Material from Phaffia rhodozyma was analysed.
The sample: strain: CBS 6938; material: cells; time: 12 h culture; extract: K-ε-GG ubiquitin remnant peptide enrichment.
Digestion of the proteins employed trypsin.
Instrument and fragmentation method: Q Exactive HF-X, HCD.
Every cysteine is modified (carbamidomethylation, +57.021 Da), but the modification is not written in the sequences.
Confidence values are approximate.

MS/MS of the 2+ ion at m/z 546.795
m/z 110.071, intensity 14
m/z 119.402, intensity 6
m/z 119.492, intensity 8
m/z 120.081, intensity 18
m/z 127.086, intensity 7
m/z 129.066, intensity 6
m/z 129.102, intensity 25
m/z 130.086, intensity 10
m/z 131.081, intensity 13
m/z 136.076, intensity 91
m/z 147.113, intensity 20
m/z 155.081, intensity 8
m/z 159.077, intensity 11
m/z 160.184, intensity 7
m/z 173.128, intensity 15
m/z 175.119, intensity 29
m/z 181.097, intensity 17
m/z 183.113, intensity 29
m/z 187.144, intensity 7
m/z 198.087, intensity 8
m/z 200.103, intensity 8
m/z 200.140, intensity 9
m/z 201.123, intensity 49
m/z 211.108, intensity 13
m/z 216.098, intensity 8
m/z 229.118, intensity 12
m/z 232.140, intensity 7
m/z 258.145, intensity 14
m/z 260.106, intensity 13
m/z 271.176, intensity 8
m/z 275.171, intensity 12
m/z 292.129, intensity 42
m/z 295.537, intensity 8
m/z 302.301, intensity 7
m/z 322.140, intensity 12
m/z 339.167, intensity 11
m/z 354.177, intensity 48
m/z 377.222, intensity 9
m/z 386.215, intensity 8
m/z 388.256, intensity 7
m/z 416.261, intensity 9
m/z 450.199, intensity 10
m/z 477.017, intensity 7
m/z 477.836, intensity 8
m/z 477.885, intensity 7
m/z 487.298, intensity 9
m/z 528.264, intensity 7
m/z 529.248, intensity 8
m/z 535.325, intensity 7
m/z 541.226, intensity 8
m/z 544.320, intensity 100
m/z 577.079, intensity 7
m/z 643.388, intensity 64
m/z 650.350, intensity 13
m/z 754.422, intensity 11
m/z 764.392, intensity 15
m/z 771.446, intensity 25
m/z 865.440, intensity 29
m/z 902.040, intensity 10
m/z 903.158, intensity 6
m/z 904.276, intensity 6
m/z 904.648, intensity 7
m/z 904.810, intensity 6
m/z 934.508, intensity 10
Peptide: SAYQVGAALGR (prob. 99%)
Modified residues: none
Molecular formula: C47H77N15O15
Calculated mass: 1091.5724 Da
Matched intensity: 39%
Bond coverage: 8 of 10
Source protein: Vesicle trafficking protein Sec1 (A0A0F7SGT3)
Species: Phaffia rhodozyma
Order taken from the database: S1-A2, A8-L9
Interpreted peaks:
131.081,a2
136.076,immonium Y
159.077,b2
175.119,y1
200.103,internal GAA
232.140,y2
322.140,b3
416.261,y4
450.199,b4
487.298,y5
544.320,y6
643.388,y7
754.422,y8-NH3
771.446,y8
934.508,y9